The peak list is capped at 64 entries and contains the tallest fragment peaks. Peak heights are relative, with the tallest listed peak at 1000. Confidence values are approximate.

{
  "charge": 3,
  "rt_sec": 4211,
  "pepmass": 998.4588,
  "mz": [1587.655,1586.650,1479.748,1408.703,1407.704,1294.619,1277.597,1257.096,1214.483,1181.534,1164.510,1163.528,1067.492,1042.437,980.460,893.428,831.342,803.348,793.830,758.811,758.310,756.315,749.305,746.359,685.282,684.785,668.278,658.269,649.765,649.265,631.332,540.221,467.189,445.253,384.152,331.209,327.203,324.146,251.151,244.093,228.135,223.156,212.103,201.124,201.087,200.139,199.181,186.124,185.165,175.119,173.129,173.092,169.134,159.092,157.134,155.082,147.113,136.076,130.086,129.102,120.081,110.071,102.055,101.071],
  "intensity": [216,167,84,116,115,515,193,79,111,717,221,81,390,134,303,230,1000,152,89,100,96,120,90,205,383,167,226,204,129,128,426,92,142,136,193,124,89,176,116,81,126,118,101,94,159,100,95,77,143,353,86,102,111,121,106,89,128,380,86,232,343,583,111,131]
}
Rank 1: HWTDQYPNGDTAEAILNSSFDWNGVR (prob. 60%); or HWTDQYPNGDTAEALLNSSFDWNGVR (prob. 40%)
Marked peaks (best match):
  175.119 y1+
  331.209 y3+
  445.253 y4+
  631.332 y5+
  746.359 y6+
  893.428 y7+
  980.460 y8+
  1067.492 y9+
  1181.534 y10+
  1294.619 y11+
  1407.704 y12+
  324.146 b2+
  540.221 b4+
  668.278 b5+
  831.342 b6+
  1042.437 b8+
  1214.483 b10+
  658.269 b11++
  758.310 b13++
  1586.650 b14+
  793.830 b14++
  1164.510 y10-NH3+
  1277.597 y11-NH3+
  649.265 b11-H2O++
  684.785 b12-H2O++
  685.282 b12-NH3++
  749.305 b13-H2O++
  803.348 a6+
  155.082 int TA-H2O
  173.092 int TA
  200.139 int LN-CO
  201.087 int AE
  212.103 int PN
  228.135 int LN
  244.093 int DQ
  384.152 int PNGD
  101.071 imm. Q
  102.055 imm. E
  110.071 imm. H
  120.081 imm. F
  136.076 imm. Y
  159.092 imm. W
  649.765 b11-H2O++ 13C
  758.811 b13++ 13C
  1408.703 y12+ 13C
  1587.655 b14+ 13C

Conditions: For digestion, trypsin was used. These are HCD spectra.